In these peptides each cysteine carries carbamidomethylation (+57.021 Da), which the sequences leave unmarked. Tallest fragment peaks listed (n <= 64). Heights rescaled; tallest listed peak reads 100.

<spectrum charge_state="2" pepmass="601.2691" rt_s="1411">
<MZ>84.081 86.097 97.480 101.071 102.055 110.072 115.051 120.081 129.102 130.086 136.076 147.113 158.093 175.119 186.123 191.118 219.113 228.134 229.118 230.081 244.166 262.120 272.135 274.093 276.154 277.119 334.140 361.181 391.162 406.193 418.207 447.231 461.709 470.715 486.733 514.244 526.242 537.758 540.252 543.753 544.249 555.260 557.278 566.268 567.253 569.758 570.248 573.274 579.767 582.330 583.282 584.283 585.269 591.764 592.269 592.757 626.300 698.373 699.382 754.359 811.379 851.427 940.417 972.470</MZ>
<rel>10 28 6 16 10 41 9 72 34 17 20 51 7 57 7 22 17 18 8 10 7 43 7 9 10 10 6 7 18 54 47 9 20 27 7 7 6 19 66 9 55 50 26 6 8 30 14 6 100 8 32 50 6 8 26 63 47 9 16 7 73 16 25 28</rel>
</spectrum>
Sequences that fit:
* [+43.0058]-AFEGQAHGADR | 99%
Chemical formula: C49H72N18O18
Ions assigned:
* 101.071 = imm Q
* 102.055 = imm E
* 110.072 = imm H
* 115.051 = b1
* 120.081 = imm F
* 158.093 = y1-NH3
* 175.119 = y1
* 262.120 = b2
* 272.135 = y2-H2O
* 277.119 = int FE
* 334.140 = int FEG
* 361.181 = y3
* 391.162 = b3
* 406.193 = y8++
* 418.207 = y4
* 461.709 = y9-H2O++
* 470.715 = y9++
* 544.249 = y10++
* 555.260 = y5
* 592.269 = precursor-H2O++
* 592.757 = precursor-NH3++
* 626.300 = y6
* 754.359 = y7
* 811.379 = y8
* 940.417 = y9

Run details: Source species: Homo sapiens. Sample conditions: strain: U2OS; treatment: hydroxyurea; time: 24 h; extract: His10-SUMO-2 conjugate purification (denaturing). Digestion protease: trypsin. Fragmentation: HCD.